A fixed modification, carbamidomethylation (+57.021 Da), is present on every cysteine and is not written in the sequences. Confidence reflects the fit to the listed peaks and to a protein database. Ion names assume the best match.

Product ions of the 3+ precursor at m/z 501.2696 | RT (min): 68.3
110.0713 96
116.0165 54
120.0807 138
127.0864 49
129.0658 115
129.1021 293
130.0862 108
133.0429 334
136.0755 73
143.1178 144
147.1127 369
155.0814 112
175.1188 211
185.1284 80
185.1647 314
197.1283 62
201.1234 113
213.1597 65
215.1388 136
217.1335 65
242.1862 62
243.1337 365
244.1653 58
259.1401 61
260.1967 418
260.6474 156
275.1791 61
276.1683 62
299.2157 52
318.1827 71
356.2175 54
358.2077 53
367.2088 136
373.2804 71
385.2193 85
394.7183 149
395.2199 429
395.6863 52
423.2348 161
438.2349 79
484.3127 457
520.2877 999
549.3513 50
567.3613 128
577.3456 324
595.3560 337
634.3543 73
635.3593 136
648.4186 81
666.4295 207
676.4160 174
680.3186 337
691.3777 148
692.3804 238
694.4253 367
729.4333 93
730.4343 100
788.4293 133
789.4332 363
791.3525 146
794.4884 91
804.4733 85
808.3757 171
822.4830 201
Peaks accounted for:
175.1188	y1
276.1683	y2
423.2348	y3
520.2877	y4
260.6474	y4 2+
680.3186	y5
808.3757	y6
385.2193	b3
595.3560	b5
694.4253	b6
822.4830	b7
259.1401	y2-NH3
791.3525	y6-NH3
395.6863	y6-H2O 2+
367.2088	b3-H2O
577.3456	b5-H2O
676.4160	b6-H2O
804.4733	b7-H2O
201.1234	a2
567.3613	a5
666.4295	a6
794.4884	a7
120.0807	F immonium
133.0429	C(cam) immonium
Peptide call: EVRPLVQCPFTR
ID confidence: 0.99
Also possible: none
Molecular formula: C66H108N20O18S | Theoretical neutral mass: 1500.7871 Da | Precursor mass error: -0.1 ppm | Share of listed intensity explained: 46% | Bond coverage: 8 of 11 | Species: Bos taurus | Observed mass: 1500.787 Da | Residues the ladder does not order: E1-R3, P4-L5

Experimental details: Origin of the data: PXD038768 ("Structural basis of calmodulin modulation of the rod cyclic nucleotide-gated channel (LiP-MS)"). This one is from Bos taurus. The sample: material: rod outer segment membranes. Proteins were cut into peptides with trypsin. MS2 spectra: HCD, acquired on Orbitrap Exploris 480.